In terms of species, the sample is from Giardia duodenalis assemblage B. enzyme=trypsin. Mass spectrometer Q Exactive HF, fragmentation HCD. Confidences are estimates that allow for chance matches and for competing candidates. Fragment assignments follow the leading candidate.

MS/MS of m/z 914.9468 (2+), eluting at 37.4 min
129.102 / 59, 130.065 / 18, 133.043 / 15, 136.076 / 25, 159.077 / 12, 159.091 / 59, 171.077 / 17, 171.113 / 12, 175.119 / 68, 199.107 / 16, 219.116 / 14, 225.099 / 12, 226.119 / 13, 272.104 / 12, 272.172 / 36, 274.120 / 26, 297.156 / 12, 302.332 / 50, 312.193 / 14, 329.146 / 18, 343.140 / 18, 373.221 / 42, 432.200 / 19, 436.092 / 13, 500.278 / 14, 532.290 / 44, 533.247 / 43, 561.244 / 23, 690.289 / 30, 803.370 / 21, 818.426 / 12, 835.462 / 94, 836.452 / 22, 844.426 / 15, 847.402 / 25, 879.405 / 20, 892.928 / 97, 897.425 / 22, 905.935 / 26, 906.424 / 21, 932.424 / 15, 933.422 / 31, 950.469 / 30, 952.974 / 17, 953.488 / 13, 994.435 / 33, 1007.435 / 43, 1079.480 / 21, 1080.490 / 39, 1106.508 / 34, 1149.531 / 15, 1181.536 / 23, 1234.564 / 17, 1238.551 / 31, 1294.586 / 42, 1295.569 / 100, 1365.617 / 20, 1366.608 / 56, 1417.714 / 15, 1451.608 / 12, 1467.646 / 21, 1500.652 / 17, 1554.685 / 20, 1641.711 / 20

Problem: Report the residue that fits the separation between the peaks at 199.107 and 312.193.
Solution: The residue mass of leucine or isoleucine (L/I) is 113.084, which matches the gap of 113.086.

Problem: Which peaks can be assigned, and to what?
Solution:
  835.462 y(6)
  175.119 y(1)
  532.290 y(4)
  272.172 y(2)
  994.435 b(9)
  950.469 y(7)
  905.935 parent-H2O++
  136.076 immonium Y
  906.424 parent-NH3++
  879.405 b(8)
  1500.652 y(12)-NH3
  199.107 b(2)
  1149.531 y(9)-NH3
  312.193 b(3)
  500.278 b(5)
  818.426 y(6)-NH3
  171.113 a(2)

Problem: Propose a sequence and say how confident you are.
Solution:
* TPLSTYTDDFRPYPR (99%)
Probable second peptide in the scan: WSSTAGGTFEIEEC[+57.0215]PR [z=2] - b(2) 274.120, y(3) 432.200, y(4) 561.244, y(5) 690.289, y(6) 803.370, y(8) 1079.480, y(12) 1365.617